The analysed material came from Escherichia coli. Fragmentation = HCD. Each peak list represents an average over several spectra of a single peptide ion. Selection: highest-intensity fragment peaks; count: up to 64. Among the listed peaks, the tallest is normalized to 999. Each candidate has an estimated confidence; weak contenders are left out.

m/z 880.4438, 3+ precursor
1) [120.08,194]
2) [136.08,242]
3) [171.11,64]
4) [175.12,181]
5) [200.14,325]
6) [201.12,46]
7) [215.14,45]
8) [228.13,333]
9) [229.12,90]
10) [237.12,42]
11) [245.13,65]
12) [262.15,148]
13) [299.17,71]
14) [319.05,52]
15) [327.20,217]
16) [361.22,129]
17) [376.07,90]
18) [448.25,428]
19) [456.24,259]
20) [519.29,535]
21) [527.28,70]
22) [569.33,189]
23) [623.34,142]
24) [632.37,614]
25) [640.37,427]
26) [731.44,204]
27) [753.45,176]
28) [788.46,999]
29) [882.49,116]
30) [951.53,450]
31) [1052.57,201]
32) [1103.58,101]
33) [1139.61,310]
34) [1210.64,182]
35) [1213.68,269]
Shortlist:
1) NIVELAIEAGCNCVASTYGVLASVSR: 99%
Chemical formula: C112H187N31O38S2; Protein: Fructose-bisphosphate aldolase class 1 (fbaB, P0A991); Position in protein: 96-121; Species: Escherichia coli
Peaks accounted for: 788.46 (y8) | 632.37 (y6) | 519.29 (y5) | 951.53 (y9) | 448.25 (y4) | 640.37 (b6) | 228.13 (b2) | 200.14 (a2) | 1139.61 (y11) | 456.24 (b4) | 136.08 (imm(Y)) | 327.20 (b3) | 731.44 (y7) | 1052.57 (y10) | 569.33 (b5) | 1210.64 (y12) | 175.12 (y1) | 753.45 (b7) | 262.15 (y2) | 623.34 (b6-NH3) | 361.22 (y3) | 882.49 (b8) | 229.12 (int. VE) | 245.13 (y2-NH3) | 171.11 (int. VA) | 201.12 (int. VE-CO)